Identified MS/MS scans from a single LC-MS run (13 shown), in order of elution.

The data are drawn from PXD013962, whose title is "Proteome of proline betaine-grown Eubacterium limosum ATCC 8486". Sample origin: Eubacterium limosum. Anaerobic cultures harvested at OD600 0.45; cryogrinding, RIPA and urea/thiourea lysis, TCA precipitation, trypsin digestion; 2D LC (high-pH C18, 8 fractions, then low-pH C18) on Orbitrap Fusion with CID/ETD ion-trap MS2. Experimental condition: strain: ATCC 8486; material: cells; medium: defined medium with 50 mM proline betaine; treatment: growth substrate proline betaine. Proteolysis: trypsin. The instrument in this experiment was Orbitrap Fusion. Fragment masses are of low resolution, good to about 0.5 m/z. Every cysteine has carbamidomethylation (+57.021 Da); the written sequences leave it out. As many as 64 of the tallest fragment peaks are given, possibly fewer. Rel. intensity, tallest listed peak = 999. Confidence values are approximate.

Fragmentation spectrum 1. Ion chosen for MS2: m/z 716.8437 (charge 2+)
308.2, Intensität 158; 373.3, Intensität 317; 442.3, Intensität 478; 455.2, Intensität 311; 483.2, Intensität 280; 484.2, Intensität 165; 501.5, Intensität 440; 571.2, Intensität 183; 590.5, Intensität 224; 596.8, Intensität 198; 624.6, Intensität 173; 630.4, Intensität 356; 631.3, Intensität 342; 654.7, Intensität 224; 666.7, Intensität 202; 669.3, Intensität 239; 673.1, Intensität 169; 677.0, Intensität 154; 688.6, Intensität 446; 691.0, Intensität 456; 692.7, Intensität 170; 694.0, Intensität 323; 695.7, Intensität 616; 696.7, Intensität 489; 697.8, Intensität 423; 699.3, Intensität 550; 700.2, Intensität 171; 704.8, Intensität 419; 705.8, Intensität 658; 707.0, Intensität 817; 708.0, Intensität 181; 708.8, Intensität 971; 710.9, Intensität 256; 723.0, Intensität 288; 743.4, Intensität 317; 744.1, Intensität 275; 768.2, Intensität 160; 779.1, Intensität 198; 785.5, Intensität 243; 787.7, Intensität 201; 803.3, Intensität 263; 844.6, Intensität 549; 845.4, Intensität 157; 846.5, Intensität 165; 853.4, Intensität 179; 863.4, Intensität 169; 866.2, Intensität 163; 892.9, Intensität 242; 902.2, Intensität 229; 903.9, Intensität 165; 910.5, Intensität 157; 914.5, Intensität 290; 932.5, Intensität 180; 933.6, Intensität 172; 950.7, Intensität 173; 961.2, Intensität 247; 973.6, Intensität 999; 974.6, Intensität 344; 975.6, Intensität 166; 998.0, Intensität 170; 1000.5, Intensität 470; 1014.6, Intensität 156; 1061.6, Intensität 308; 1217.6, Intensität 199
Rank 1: TDGSVETLEQPEK 99%
Intensity explained: 26%
Explained peaks: y8 973.6 | y7 844.6 | b5-H2O 442.3 | y4 501.5 | y5 630.4 | y8 M+1 974.6 | y6 743.4 | y3 373.3 | b9-H2O 914.5 | b8 803.3 | b8-H2O 785.5 | b6-H2O 571.2 | b9 932.5 | y7 M+1 845.4

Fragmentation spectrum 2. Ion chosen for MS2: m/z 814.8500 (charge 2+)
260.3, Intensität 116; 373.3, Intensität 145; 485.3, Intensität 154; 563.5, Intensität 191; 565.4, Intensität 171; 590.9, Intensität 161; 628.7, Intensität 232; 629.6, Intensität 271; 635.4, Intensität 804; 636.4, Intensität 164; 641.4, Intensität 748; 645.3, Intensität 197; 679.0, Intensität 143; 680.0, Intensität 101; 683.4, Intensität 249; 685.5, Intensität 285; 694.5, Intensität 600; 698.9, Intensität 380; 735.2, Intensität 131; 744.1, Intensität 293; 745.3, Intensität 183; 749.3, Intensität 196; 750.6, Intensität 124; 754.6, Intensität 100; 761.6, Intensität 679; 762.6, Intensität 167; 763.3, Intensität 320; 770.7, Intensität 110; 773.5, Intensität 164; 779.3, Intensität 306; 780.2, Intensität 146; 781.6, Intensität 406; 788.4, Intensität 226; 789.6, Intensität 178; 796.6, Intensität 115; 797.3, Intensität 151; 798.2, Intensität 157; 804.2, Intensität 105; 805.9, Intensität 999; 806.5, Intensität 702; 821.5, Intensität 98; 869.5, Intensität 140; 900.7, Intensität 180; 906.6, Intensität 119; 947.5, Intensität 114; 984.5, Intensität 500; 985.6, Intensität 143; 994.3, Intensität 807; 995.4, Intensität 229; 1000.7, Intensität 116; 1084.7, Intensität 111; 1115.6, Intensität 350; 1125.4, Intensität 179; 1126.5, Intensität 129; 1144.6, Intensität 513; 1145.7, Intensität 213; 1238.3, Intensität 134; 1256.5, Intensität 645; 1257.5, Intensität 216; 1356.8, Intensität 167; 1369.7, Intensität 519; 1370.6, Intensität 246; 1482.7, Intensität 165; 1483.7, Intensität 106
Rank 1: MTDHCYADMMIIK 99%
Intensity explained: 51%
Explained peaks: prec-H2O^2+ 805.9 | b8 994.3 | y5 635.4 | y10^2+ 641.4 | b10 1256.5 | b11 1369.7 | y9 1144.6 | y8 984.5 | y11^2+ 698.9 | b11^2+ 685.5 | b11 M+1 1370.6 | b8 M+1 995.4 | b10 M+1 1257.5 | y9 M+1 1145.7 | b5 645.3 | y12^2+ 749.3 | b9 1125.4 | b12 1482.7 | y5 M+1 636.4 | b4 485.3 | y3 373.3 | y8 M+1 985.6 | y2 260.3 | b12 M+1 1483.7 | y7 821.5

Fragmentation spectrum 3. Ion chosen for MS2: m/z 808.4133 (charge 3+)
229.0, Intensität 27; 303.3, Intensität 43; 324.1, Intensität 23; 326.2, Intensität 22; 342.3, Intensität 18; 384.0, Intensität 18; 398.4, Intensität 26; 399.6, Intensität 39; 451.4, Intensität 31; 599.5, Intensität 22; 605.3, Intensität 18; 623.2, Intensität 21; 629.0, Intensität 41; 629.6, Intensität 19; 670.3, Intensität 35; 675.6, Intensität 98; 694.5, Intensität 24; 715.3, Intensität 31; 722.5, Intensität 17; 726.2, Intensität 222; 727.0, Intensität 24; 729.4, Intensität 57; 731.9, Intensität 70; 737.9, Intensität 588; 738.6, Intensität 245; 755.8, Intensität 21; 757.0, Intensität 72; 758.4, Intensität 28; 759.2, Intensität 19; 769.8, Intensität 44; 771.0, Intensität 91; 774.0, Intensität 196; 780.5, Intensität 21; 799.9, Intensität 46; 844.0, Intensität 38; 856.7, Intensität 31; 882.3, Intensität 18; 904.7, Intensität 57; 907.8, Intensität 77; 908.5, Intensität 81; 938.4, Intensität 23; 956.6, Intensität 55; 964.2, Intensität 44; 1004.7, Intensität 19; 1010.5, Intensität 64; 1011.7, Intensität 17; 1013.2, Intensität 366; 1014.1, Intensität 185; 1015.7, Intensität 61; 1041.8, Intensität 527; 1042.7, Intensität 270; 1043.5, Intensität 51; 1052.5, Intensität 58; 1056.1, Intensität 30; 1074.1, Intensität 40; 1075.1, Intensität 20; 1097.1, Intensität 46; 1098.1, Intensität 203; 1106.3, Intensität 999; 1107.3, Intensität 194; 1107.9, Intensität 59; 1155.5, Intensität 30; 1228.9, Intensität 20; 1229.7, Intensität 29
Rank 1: IVEGPNPLM(ox)AELGAGGPATDVDKR 90%
Intensity explained: 48%
Explained peaks: y22^2+ 1106.3 | y22^3+ 737.9 | y21^2+ 1041.8 | y20^2+ 1013.2 | y20^3+ 675.6 | y23^3+ 771.0 | y10 1015.7 | y2 303.3 | y13^2+ 629.0 | y8^2+ 451.4 | y23^2+ 1155.5 | b3-H2O 324.1

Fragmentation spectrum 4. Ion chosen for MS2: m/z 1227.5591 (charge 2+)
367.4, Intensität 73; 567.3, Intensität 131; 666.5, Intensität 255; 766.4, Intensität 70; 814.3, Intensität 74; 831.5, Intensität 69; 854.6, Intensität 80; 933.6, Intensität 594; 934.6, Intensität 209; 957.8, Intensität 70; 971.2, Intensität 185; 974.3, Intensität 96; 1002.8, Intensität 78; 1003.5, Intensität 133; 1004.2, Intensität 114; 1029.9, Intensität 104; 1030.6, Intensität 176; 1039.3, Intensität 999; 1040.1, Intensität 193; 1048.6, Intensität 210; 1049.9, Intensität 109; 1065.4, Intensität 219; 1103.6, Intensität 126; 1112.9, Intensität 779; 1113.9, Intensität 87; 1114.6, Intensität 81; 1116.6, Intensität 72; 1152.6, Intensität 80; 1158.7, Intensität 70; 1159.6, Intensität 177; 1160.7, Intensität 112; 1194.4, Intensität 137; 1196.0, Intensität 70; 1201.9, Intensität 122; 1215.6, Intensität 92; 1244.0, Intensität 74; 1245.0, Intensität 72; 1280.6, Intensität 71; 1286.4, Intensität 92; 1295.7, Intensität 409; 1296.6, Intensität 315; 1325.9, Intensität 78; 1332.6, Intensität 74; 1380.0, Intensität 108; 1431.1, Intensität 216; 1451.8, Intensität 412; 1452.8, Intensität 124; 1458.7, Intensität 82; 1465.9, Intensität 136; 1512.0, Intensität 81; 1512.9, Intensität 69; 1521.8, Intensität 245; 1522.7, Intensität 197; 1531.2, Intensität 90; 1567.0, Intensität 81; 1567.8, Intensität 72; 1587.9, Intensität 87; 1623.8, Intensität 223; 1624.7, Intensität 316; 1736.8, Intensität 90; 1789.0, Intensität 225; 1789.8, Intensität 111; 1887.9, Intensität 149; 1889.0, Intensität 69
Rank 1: TEFPNELGDGVCSDPAVVEAYGK 99%
Intensity explained: 60%
Explained peaks: y20^2+ 1039.3 | y21^2+ 1112.9 | y9 933.6 | y14 1451.8 | y12 1295.7 | y12 M+1 1296.6 | y6 666.5 | b14 1521.8 | y16 1623.8 | y10 1048.6 | y9 M+1 934.6 | b14 M+1 1522.7 | b11 1159.6 | y10-H2O 1030.6 | b18 1887.9 | b9 1003.5 | y5 567.3 | y21-H2O^2+ 1103.6 | y14 M+1 1452.8 | b11 M+1 1160.7 | y17 1736.8 | b7-NH3 814.3 | y3 367.4 | b18 M+1 1889.0 | b7 831.5

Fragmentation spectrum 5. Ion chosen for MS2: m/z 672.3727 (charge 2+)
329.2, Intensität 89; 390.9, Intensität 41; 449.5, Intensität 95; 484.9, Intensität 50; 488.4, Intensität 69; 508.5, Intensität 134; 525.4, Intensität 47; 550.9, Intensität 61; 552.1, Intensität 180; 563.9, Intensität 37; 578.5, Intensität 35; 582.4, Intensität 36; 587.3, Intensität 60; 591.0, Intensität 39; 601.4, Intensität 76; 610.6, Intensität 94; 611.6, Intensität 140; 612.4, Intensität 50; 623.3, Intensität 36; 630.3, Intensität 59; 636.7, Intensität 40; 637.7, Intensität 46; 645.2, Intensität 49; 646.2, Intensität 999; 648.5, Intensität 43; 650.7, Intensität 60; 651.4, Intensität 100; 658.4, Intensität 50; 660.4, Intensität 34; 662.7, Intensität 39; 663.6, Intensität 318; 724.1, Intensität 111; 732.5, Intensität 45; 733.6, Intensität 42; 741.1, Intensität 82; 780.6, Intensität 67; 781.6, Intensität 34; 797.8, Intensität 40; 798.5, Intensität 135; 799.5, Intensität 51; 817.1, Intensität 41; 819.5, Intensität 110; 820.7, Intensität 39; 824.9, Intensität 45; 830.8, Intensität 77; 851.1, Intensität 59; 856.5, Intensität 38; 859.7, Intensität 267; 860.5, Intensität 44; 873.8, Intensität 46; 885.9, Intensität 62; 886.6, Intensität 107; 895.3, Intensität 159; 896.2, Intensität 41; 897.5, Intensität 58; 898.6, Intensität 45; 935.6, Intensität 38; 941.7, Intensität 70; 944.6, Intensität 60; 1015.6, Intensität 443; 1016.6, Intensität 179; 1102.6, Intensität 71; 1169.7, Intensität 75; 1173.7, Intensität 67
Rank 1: GIASPVSMIEAIR 99%
Intensity explained: 34%
Explained peaks: y9 1015.6 | prec-H2O^2+ 663.6 | y10^2+ 552.1 | y9 M+1 1016.6 | y9^2+ 508.5 | y7 819.5 | b4 329.2 | y5 601.4 | b12 1169.7 | y10 1102.6 | y4 488.4 | y11 1173.7 | b7 612.4 | b6 525.4 | y6 732.5 | y7 M+1 820.7 | b9 856.5

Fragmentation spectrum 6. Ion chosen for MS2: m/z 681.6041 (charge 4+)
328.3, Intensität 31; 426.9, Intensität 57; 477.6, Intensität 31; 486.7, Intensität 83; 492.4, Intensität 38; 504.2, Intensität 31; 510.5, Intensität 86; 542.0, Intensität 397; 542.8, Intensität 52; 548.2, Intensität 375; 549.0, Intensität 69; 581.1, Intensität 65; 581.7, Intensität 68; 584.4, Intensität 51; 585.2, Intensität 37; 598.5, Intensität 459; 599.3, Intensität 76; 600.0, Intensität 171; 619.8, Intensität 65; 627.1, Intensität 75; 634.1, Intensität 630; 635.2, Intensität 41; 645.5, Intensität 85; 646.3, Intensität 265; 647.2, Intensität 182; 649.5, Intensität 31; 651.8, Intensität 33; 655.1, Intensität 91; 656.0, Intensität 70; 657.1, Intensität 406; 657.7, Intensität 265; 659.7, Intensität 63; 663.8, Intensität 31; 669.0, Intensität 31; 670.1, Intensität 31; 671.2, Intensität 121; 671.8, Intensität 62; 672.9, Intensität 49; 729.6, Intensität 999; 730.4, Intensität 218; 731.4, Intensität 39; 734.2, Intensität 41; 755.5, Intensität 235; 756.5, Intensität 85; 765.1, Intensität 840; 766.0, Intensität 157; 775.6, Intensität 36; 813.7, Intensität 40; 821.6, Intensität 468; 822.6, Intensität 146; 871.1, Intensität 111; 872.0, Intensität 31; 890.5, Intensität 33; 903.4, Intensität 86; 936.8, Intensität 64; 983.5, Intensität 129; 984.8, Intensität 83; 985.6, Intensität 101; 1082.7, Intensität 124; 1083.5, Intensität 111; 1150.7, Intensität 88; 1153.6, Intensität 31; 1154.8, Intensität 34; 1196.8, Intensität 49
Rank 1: KAVEIDVPMVIAVCDMGGNTVLVHR 90%
Intensity explained: 63%
Explained peaks: y13^2+ 729.6 | y14^2+ 765.1 | b12^2+ 634.1 | y15^2+ 821.6 | b11^2+ 598.5 | y18^3+ 657.1 | b10^2+ 542.0 | y15^3+ 548.2 | b7 755.5 | y11^2+ 600.0 | b9 983.5 | b10 1082.7 | y16^2+ 871.1 | y14^3+ 510.5 | b7 M+1 756.5 | y13^3+ 486.7 | y18^2+ 984.8 | b8^2+ 426.9 | b9^2+ 492.4

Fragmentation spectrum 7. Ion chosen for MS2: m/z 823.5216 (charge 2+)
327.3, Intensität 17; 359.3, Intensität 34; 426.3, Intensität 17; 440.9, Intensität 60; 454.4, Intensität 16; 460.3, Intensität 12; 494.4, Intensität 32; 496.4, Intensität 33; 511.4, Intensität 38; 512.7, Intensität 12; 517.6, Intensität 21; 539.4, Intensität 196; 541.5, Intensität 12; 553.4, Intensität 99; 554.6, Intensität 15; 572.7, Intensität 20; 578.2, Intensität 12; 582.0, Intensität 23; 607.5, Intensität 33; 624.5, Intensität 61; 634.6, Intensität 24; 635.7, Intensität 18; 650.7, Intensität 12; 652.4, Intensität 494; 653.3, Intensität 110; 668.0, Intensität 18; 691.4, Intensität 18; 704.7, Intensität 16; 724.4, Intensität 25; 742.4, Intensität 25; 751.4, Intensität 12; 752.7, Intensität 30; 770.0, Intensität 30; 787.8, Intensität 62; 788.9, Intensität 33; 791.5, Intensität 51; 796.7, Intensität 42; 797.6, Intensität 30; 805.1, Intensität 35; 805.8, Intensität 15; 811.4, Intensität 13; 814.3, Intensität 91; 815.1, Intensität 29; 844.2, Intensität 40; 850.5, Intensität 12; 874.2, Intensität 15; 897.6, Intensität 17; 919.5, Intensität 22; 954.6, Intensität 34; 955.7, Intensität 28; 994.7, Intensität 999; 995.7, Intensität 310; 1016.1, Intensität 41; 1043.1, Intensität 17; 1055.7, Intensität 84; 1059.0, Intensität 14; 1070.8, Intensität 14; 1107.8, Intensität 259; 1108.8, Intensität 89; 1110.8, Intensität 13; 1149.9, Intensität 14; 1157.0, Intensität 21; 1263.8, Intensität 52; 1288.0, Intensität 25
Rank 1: VVLAGVIPTPAVAVIAR 99%
Intensity explained: 67%
Explained peaks: y10 994.7 | b7 652.4 | y10 M+1 995.7 | y11 1107.8 | b6 539.4 | b7 M+1 653.3 | prec-H2O^2+ 814.3 | y11 M+1 1108.8 | a7 624.5 | y13 1263.8 | y3 359.3 | b14 1288.0 | y15^2+ 724.4 | b7-H2O 634.6

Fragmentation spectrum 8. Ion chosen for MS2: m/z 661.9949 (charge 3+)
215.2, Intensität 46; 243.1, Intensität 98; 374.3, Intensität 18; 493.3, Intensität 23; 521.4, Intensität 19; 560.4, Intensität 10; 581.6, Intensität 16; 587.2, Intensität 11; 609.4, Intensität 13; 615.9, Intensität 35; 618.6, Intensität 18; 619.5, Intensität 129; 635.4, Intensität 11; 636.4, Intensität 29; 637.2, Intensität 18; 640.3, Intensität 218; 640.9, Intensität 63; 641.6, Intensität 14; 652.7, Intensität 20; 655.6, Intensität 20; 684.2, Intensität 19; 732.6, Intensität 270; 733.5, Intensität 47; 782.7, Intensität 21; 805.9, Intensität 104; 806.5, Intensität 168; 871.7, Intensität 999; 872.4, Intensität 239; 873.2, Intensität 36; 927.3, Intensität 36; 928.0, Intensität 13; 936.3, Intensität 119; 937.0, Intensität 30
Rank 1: IEMFPSSIIAGMFHFEK 90%
Intensity explained: 64%
Explained peaks: y15^2+ 871.7 | y13^2+ 732.6 | y11^2+ 640.3 | y16^2+ 936.3 | y14^2+ 805.9 | b2 243.1 | a2 215.2 | a4 493.3

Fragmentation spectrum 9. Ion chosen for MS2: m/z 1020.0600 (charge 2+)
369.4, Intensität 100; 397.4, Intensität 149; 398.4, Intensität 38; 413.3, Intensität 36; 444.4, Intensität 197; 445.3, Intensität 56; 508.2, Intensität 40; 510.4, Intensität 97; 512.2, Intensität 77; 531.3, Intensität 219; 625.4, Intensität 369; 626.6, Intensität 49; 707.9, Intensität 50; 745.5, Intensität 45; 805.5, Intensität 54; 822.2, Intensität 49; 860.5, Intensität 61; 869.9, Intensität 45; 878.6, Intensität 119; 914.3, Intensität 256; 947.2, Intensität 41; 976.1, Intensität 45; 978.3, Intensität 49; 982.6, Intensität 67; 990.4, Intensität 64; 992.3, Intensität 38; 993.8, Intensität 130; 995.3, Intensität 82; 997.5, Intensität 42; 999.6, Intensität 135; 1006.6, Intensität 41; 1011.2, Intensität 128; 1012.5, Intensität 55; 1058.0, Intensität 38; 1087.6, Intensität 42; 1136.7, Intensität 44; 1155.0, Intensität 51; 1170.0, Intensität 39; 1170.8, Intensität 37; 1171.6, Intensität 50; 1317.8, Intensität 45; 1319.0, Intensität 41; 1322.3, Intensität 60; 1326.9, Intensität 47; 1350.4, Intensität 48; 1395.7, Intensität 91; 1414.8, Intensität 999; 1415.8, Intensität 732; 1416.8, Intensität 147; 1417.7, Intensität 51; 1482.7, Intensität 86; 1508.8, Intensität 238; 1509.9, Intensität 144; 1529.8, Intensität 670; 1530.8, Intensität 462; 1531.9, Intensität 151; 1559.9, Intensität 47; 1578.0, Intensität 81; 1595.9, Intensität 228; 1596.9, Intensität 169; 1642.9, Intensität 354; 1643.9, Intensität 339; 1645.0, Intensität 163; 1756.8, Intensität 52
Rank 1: VLAIIDPFFYDTLSPSLK 99%
Intensity explained: 77%
Explained peaks: y12 1414.8 | y12 M+1 1415.8 | y13 1529.8 | y13 M+1 1530.8 | b6 625.4 | y14 1642.9 | y14 M+1 1643.9 | y16^2+ 914.3 | b13 1508.8 | b14 1595.9 | y5 531.3 | y4 444.4 | b14 M+1 1596.9 | b4 397.4 | b13 M+1 1509.9 | b9-NH3 999.6 | prec-H2O^2+ 1011.2 | y15^2+ 878.6 | a4 369.4 | b5 510.4 | b12 1395.7 | b14-H2O 1578.0 | y8 860.5 | y4 M+1 445.3 | y12^2+ 707.9 | b6 M+1 626.6 | y14^2+ 822.2 | y11 1317.8 | y7 745.5 | y11 M+1 1319.0 | y9-NH3 1006.6 | b4 M+1 398.4 | y10 1170.8

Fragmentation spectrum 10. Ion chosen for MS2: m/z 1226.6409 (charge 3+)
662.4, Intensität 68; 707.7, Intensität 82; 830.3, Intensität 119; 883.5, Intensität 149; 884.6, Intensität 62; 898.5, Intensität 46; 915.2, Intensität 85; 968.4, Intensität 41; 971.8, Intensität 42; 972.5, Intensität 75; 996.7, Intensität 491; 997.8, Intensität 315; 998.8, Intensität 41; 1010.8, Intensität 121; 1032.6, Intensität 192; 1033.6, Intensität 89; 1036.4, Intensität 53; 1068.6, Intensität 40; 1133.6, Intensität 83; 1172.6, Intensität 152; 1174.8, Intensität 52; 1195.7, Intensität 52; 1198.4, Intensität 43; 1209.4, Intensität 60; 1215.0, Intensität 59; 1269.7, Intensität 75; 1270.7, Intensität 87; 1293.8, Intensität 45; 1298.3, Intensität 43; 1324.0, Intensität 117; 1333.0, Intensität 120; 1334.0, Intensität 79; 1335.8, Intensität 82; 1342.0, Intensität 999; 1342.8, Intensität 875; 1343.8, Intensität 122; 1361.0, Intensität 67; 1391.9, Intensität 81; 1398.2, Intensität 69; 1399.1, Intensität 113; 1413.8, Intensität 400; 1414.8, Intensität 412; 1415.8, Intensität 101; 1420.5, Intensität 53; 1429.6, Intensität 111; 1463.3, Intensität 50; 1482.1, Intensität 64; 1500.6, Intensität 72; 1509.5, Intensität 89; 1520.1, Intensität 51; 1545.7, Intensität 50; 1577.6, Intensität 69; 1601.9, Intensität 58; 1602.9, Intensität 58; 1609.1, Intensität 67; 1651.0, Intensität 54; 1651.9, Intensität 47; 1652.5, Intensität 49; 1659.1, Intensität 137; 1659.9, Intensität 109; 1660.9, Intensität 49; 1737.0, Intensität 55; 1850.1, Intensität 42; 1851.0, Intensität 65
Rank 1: VAELIVEEIPNGACLQLGIGGMPNAVGSLIAESDLK 90%
Intensity explained: 58%
Explained peaks: y27^2+ 1342.0 | b9 996.7 | y14 M+1 1414.8 | y14 1413.8 | b9 M+1 997.8 | y10 1032.6 | y23^2+ or b23-H2O^2+ 1172.6 | b8 883.5 | y17 1659.1 | b19^2+ 1010.8 | y17^2+ 830.3 | b26^2+ 1324.0 | y17 M+1 1659.9 | y10 M+1 1033.6 | y19^2+ 915.2 | y14^2+ 707.7 | b13 1335.8 | y28^2+ 1398.2 | y6 662.4 | b8 M+1 884.6 | y16 1601.9 | y16 M+1 1602.9 | b16 1737.0 | b33^2+ 1652.5 | y20^2+ 971.8 | b17 1850.1

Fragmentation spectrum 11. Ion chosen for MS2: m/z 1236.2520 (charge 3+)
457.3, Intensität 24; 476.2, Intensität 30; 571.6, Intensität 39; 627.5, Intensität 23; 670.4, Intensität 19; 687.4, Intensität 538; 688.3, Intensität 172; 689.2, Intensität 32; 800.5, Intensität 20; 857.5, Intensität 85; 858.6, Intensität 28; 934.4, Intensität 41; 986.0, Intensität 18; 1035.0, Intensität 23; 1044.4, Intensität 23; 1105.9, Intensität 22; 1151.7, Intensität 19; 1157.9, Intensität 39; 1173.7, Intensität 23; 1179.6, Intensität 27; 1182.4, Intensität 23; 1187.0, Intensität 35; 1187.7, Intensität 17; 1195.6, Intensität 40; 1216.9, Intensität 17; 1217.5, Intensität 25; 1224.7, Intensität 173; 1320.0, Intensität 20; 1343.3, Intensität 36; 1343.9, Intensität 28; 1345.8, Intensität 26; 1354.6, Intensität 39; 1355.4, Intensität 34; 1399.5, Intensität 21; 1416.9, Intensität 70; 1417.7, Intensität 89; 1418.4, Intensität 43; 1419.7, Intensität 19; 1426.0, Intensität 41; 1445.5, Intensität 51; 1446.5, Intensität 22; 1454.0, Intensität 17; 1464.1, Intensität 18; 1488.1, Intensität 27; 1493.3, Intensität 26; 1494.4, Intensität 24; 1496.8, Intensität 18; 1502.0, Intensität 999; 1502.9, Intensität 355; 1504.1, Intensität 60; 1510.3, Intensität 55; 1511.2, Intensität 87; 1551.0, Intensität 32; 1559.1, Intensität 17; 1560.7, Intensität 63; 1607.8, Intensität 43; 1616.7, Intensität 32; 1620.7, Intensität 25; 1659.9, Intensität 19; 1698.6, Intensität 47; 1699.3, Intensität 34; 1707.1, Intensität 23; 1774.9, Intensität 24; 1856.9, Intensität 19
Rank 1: M(ox)DVLLPLFDDADPTWELVAMTCDNAGIPNTVEK 90%
Intensity explained: 49%
Explained peaks: b27-H2O^2+ 1502.0 | y6 687.4 | y6 M+1 688.3 | y8 857.5 | b25-H2O^2+ 1416.9 | b21^2+ 1195.6 | y4 476.2 | y8 M+1 858.6 | y15 1620.7 | b4-H2O 457.3 | y21^2+ 1173.7 | y7 800.5

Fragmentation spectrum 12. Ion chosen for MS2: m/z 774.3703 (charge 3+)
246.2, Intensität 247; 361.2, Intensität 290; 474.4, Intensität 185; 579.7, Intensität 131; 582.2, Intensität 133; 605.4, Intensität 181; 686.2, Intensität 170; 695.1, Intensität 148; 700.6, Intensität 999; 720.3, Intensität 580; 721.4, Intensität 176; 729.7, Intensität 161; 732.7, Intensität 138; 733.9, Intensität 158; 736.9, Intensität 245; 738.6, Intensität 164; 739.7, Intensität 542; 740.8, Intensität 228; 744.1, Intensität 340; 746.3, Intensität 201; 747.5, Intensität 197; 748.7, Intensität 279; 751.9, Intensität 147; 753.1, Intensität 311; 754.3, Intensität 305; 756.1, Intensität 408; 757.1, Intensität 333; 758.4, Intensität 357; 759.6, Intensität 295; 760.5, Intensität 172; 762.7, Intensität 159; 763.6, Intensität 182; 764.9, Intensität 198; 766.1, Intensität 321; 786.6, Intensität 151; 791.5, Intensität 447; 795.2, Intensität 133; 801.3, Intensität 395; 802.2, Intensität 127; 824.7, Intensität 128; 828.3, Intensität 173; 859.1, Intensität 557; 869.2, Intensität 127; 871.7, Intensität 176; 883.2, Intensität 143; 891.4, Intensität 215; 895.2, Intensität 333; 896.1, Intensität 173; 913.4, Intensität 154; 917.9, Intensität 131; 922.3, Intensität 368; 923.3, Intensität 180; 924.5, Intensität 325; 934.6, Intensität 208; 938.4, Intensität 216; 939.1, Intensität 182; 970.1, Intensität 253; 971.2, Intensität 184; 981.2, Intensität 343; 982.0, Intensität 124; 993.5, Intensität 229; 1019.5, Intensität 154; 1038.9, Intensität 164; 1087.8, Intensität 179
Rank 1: IDGGASMNDLLAQLMADMLDAR 90%
Intensity explained: 38%
Explained peaks: b14^2+ 700.6 | y6 720.3 | b17^2+ 859.1 | y7 791.5 | b16^2+ 801.3 | y8 922.3 | b19^2+ 981.2 | b18^2+ 924.5 | b15^2+ 766.1 | y3 361.2 | y2 246.2 | b8 746.3 | y4 474.4 | y5 605.4 | y8 M+1 923.3 | y6 M+1 721.4 | b12^2+ 579.7

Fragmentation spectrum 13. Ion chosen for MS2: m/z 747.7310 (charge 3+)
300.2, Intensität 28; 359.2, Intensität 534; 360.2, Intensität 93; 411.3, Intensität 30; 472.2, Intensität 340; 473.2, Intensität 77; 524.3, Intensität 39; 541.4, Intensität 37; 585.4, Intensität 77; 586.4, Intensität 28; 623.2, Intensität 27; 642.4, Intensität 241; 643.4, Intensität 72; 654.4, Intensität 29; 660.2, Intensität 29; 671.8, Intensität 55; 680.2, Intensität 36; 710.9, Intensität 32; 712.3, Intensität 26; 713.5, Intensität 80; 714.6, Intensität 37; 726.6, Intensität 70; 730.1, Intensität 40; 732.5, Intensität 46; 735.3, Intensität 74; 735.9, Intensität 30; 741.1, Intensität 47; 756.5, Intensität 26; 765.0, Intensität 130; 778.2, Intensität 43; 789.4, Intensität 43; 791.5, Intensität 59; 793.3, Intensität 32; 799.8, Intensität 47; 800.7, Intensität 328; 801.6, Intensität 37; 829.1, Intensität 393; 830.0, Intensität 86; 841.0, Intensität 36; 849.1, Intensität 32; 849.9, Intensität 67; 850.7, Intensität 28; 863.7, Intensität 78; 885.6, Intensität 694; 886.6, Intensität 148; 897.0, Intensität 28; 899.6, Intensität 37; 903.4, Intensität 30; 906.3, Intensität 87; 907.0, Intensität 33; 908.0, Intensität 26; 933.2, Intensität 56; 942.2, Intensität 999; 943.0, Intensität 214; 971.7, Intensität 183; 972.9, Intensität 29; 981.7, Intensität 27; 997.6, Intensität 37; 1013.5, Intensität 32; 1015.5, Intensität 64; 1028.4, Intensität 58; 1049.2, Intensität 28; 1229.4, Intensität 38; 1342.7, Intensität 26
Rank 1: DALGDGMEILTLLDAAGLIPSR 99%
Intensity explained: 68%
Explained peaks: b19^2+ 942.2 | y17^2+ or b18^2+ 885.6 | y3 359.2 | b17^2+ 829.1 | b5 or y4 472.2 | b16^2+ 800.7 | y6 642.4 | y19^2+ 971.7 | b15^2+ 765.0 | y3 M+1 360.2 | y7 713.5 | y5 585.4 | y6 M+1 643.4 | b10 1015.5 | b13^2+ 671.8 | b8 789.4 | y9 899.6 | y7 M+1 714.6 | y5 M+1 586.4 | b3 300.2 | b13 1342.7